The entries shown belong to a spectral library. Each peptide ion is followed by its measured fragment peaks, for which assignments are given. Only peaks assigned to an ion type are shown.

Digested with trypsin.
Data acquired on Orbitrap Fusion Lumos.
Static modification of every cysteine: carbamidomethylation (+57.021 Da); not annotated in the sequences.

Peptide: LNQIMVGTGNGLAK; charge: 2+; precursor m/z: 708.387
101.071;23 <imm(Q)>
129.102;11 <y1-18>
147.113;7 <y1>
172.071;6 <internal-GN>
200.139;6 <a2>
211.108;7 <b2-17>
214.155;11 <internal-QI-28>
218.151;10 <y2>
228.134;30 <b2>
242.150;6 <internal-QI>
243.108;21 <internal-NQ>
339.165;19 <b3-17>
356.193;77 <b3>
388.255;10 <y4>
452.254;7 <b4-17>
469.278;11 <b4>
487.232;5 <internal-NQIM>
559.320;21 <y6>
586.313;6 <y12-17^2>
660.365;19 <y7>
699.379;7 <b6>
700.368;5 <y8-17>
717.389;92 <y8>
816.455;60 <y9>
947.496;100 <y10>
1060.579;33 <y11>
Confidence: 0.99

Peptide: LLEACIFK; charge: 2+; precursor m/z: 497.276
120.081;2 <imm(F)>
129.102;4 <y1-18>
130.087;2 <y1-17>
133.043;5 <imm(C(cam))>
147.113;7 <y1>
199.180;81 <a2>
215.139;4 <internal-LE-28>
227.175;18 <b2>
232.075;5 <internal-AC>
243.133;4 <internal-LE>
246.127;4 <internal-CI-28>
274.122;3 <internal-CI>
276.170;3 <y2-18>
294.181;25 <y2>
314.171;2 <internal-LEA>
343.106;17 <internal-EAC-18>
345.158;6 <internal-ACI>
356.218;1 <b3>
361.117;28 <internal-EAC>
407.265;10 <y3>
421.191;1 <internal-CIF>
474.201;12 <internal-LEAC>
559.291;2 <a5>
567.296;11 <y4>
587.284;3 <b5>
638.332;31 <y5>
749.364;14 <y6-18>
767.374;100 <y6>
880.458;38 <y7>
Confidence: 0.99

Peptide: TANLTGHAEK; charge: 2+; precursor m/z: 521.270
110.071;6 <imm(H)>
129.102;11 <y1-18>
130.086;8 <y1-17>
145.097;100 <a2>
146.102;4 <a2 13C>
147.112;15 <y1>
173.092;47 <b2>
186.086;8 <internal-AN>
200.139;25 <internal-NL-28>
228.135;7 <internal-NL>
258.144;7 <y2-18>
266.123;4 <internal-GHA>
287.134;36 <b3>
296.136;9 <internal-TGH>
338.143;6 <internal-HAE>
347.191;14 <y3>
367.173;10 <internal-TGHA>
435.230;7 <y8^2>
484.250;7 <y4>
541.271;41 <y5>
642.319;100 <y6>
755.407;34 <y7>
852.426;17 <y8-17>
869.447;88 <y8>
Confidence: 0.99

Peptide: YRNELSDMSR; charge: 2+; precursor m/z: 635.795
136.075;3 <imm(Y)>
175.119;2 <y1>
245.124;1 <y2-17>
303.143;3 <b2-17>
393.191;8 <y3>
563.255;2 <b4>
595.248;2 <y5>
626.788;2 <p-18^2>
708.331;3 <y6>
837.367;2 <y7>
878.399;12 <b7>
951.416;5 <y8>
1096.471;1 <b9>
1270.580;100 <p>
Confidence: 0.99